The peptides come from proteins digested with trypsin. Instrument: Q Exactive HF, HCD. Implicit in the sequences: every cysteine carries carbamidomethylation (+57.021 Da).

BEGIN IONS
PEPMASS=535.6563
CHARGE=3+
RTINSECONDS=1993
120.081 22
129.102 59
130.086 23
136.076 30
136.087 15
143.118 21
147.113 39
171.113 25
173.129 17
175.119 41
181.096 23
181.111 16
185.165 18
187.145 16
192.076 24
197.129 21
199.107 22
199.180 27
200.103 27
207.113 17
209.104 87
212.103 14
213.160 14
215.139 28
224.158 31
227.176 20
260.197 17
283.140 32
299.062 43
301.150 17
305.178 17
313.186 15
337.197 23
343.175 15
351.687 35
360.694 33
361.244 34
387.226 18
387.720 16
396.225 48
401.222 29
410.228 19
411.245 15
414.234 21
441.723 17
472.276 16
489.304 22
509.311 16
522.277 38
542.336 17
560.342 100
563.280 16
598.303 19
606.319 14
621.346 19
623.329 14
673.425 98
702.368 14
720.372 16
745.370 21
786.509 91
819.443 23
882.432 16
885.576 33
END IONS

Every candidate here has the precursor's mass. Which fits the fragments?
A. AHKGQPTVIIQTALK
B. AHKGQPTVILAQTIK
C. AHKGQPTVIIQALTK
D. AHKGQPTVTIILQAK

Best fit: B

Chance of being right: 0.99
Explained peaks:
- y5, 560.34
- y6, 673.43
- y7, 786.51
- b2, 209.10
- y1-H2O, 129.10
- y1, 147.11
- b5, 522.28
- b7-H2O^2, 351.69
- y3, 361.24
- b7^2, 360.69
- y8, 885.58
- int(GQP), 283.14
- b8-H2O^2, 401.22
- int(TI), 215.14
- int(IL-CO), 199.18
- int(AQ), 200.10
- int(PT-CO), 171.11
- b8, 819.44
- int(PT-H2O), 181.10
- b3, 337.20
- y1-NH3, 130.09
- y4, 489.30
- int(PT), 199.11
- int(TI-H2O), 197.13
- int(LAQT), 414.23
- int(IL), 227.18
- b8^2, 410.23
- int(VI-CO), 185.17
- y2, 260.20
- y10^2, 542.34
- int(AQT), 301.15
- b7, 720.37
- y4-NH3, 472.28
- a2, 181.11
- int(TI-CO), 187.15
- int(LAQ), 313.19
- b7-H2O, 702.37
- int(VI), 213.16